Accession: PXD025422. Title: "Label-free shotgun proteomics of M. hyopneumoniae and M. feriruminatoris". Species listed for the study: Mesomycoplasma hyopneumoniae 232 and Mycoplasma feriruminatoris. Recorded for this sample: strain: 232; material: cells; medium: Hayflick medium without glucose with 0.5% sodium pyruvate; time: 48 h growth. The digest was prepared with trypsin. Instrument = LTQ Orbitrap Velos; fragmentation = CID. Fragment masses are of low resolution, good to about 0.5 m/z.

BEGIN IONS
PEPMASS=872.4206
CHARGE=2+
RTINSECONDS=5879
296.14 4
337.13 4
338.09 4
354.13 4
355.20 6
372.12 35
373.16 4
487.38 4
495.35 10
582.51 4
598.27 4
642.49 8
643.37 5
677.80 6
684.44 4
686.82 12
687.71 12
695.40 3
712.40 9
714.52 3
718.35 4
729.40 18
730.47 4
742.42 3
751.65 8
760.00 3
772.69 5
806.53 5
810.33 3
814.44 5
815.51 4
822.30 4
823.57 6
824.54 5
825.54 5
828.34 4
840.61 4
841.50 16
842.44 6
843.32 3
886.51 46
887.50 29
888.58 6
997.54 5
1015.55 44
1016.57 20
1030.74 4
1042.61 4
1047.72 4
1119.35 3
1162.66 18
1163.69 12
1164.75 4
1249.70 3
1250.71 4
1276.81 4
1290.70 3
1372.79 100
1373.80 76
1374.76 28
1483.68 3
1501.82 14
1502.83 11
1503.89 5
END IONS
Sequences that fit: {"NQEPLFEPFFYANK": "99%"}
Calculated mass: 1742.8304 Da; Precursor mass error: -2.2 ppm; Source protein: Lipoprotein (mhp466, Q600I9); Precursor neutral mass: 1742.827 Da
Fragment assignments: 1372.79 = y11, 1373.80 = y11 M+1, 886.51 = y7, 1015.55 = y8, 372.12 = b3, 887.50 = y7 M+1, 1016.57 = y8 M+1, 1162.66 = y9, 729.40 = b6, 841.50 = b7-NH3, 1501.82 = y12, 1163.69 = y9 M+1, 686.82 = y11^2+, 1502.83 = y12 M+1, 495.35 = y4, 712.40 = b6-NH3, 642.49 = y5, 842.44 = b7-NH3 M+1, 355.20 = b3-NH3, 997.54 = y8-H2O, 373.16 = b3 M+1, 582.51 = b5, 354.13 = b3-H2O, 730.47 = b6 M+1, 840.61 = b7-H2O, 1249.70 = b10, 1483.68 = b12